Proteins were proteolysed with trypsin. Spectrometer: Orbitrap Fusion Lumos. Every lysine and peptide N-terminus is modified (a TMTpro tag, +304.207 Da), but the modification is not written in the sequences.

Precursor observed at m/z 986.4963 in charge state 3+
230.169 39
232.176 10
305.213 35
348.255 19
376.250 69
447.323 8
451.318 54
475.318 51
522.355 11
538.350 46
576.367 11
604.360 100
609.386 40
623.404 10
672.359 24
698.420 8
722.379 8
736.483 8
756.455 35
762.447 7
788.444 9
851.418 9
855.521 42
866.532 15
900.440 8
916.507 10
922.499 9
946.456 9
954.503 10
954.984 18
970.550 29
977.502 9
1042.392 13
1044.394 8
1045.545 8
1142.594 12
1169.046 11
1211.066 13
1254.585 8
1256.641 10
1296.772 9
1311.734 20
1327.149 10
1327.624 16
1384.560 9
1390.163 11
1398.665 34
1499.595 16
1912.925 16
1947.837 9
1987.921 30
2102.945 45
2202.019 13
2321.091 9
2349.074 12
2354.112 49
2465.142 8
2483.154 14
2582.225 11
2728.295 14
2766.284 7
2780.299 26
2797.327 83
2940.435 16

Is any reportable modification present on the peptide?
Negative.

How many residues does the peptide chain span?
The peptide is 22 residues long.

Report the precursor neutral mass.
2956.467 Da; that is (m/z − 1.00728) times 3.

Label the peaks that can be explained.
| m/z | ion |
|---|---|
| 451.32 | y_1 |
| 538.35 | y_2 |
| 609.39 | y_3 |
| 756.46 | y_4 |
| 855.52 | y_5 |
| 970.55 | y_6 |
| 1142.59 | y_8 |
| 1256.64 | y_9 |
| 1912.93 | y_15 |
| 2354.11 | y_19 |
| 2483.15 | y_20 |
| 2582.23 | y_21 |
| 376.25 | b_1 |
| 475.32 | b_2 |
| 604.36 | b_3 |
| 788.44 | b_5 |
| 916.51 | b_6 |
| 1045.55 | b_7 |
| 722.38 | b_11(2+) |
| 851.42 | b_13(2+) |
| 1987.92 | b_16 |
| 2102.95 | b_17 |
| 2202.02 | b_18 |
| 2349.07 | b_19 |
| 1169.05 | y_19-17(2+) |
| 2465.14 | y_20-18 |
| 348.26 | a_1 |
| 447.32 | a_2 |
| 576.37 | a_3 |
| 2321.09 | a_19 |
| 305.21 | whole tag |

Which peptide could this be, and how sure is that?
AVEPSQENGAREENGDDVFASK
Match confidence: 0.99
Other contenders: nothing close

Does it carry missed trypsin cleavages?
The sequence shows 1: after R11.